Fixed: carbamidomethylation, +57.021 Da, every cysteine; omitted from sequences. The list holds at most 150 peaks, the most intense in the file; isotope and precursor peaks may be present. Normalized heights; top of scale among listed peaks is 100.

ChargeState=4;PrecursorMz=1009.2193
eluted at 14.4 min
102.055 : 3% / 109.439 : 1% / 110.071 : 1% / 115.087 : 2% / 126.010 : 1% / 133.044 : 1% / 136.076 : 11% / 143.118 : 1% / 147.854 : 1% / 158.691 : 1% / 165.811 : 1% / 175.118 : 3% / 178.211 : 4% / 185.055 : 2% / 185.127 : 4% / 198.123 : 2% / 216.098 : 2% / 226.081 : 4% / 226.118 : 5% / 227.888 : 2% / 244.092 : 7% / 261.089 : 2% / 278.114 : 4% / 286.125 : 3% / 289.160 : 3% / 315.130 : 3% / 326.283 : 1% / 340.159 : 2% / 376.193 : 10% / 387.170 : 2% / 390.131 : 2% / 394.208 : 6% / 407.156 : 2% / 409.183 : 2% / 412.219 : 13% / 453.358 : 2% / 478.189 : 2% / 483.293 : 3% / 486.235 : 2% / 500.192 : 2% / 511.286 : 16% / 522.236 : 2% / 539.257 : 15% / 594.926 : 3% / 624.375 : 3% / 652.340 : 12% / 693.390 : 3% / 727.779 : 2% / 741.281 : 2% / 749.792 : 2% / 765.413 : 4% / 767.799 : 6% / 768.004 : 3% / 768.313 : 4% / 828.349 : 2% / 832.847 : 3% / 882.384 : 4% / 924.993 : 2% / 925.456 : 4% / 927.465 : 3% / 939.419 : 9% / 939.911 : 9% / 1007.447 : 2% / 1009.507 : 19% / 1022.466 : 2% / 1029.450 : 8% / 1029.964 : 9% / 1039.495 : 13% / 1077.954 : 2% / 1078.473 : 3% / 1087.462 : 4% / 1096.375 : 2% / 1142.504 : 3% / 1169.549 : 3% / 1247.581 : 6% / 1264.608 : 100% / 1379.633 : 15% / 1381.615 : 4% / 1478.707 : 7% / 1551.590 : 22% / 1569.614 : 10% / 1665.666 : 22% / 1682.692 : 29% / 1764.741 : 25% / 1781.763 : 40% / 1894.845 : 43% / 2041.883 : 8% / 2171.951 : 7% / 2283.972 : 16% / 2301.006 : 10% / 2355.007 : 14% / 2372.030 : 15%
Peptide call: QSNQACHDGDFHTAIVLYNEALAVDPQNCILYSNR, probability 0.99
Modified residues: only the fixed ones
Monoisotopic mass: 4032.8483 Da
Precursor error: -0.1 ppm
Explained intensity: 75%
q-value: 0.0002
Precursor neutral mass: 4032.848 Da
Residues the ladder does not order: Q1-S2, N3-T13, L22-A23, P26-Q27, C29-I30
Peak assignments: 102.06 is imm(E), 110.07 is imm(H), 133.04 is imm(C(cam)), 136.08 is imm(Y), 175.12 is y1, 185.13 is internal AI, 198.12 is internal PQ-CO, 216.10 is b2, 226.08 is internal NE-H2O, 226.12 is internal PQ, 244.09 is internal NE, 278.11 is internal YN, 289.16 is y2, 315.13 is internal NEA, 340.16 is internal PQN, 376.19 is y3, 407.16 is internal YNE, 478.19 is internal YNEA, 500.19 is b13+++, 539.26 is y4, 652.34 is y5, 741.28 is b13-NH3++, 749.79 is b13++, 832.85 is b15-H2O++, 882.38 is b16-H2O++, 925.46 is y7, 939.42 is b17-NH3++, 1022.47 is y8-NH3, 1029.45 is b18++, 1039.50 is y8, 1096.38 is b10-NH3, 1247.58 is y10-NH3, 1264.61 is y10, 1379.63 is y11, 1478.71 is y12, 1551.59 is b14-H2O, 1569.61 is b14, 1665.67 is b15-NH3, 1682.69 is b15, 1764.74 is b16-NH3, 1781.76 is b16, 1894.85 is b17, 2171.95 is b19, 2283.97 is b20-NH3, 2301.01 is b20, 2355.01 is b21-NH3, 2372.03 is b21

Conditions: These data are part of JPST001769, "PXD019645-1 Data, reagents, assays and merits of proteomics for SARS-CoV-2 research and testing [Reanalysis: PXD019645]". Digestion: trypsin. MS/MS acquired on Orbitrap Fusion Lumos.